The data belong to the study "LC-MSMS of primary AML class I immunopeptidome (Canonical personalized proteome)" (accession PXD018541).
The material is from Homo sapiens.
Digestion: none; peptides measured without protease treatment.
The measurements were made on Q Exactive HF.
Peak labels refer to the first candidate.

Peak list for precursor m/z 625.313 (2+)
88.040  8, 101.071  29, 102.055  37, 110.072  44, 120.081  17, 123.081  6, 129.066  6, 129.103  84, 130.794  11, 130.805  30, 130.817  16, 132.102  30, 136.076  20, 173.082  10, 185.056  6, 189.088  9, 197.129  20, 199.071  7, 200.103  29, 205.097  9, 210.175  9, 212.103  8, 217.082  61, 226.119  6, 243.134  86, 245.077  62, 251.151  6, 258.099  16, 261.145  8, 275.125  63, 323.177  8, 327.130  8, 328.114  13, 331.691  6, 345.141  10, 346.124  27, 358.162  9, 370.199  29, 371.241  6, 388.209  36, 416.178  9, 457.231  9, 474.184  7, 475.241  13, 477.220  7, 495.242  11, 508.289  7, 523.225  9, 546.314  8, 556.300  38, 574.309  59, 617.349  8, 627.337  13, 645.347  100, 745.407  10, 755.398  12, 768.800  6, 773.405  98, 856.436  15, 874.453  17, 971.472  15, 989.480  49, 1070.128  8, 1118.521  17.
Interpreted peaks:
- y1 +L, 132.102
- y2 +E, 261.145
- y4 +TD, 477.220
- b2 +HH, 275.125
- b3 +I, 388.209
- b4 +S, 475.241
- b5 +V, 574.309
- b6 +A, 645.347
- b6^2, 323.177
- b7 +Q, 773.405
- b8 +T, 874.453
- b9 +D, 989.480
- b9^2, 495.242
- b10 +E, 1118.521
- y2-H2O, 243.134
- y3-H2O, 358.162
- b3-H2O, 370.199
- b4-H2O, 457.231
- b5-H2O, 556.300
- b6-H2O, 627.337
- b7-H2O, 755.398
- b8-H2O, 856.436
- b9-H2O, 971.472
- a5, 546.314
- a6, 617.349
- a7, 745.407
- internal-TD-CO, 189.088
- internal-TD-H2O, 199.071
- internal-AQ, 200.103
- internal-TD, 217.082
- internal-DE, 245.077
- internal-HI, 251.151
- internal-QTD-H2O, 327.130
- internal-TDE-H2O, 328.114
- internal-QTD, 345.141
- internal-TDE, 346.124
- internal-AQTD, 416.178
- internal-QTDE, 474.184
- imm D, 88.040
- imm Q, 101.071
- imm E, 102.055
- imm H, 110.072
Likeliest peptide: HHISVAQTDEL [very strong]
PTMs: none
Chemical formula: C53H84N16O19
Calculated monoisotopic mass: 1248.6099 Da
Matched intensity: 78%
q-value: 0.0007
Source protein: Mediator of RNA polymerase II transcription subunit 13-like (MED13L, Q71F56)
Position in protein: 2134-2144
Protein's organism: Homo sapiens
Precursor neutral mass: 1248.611 Da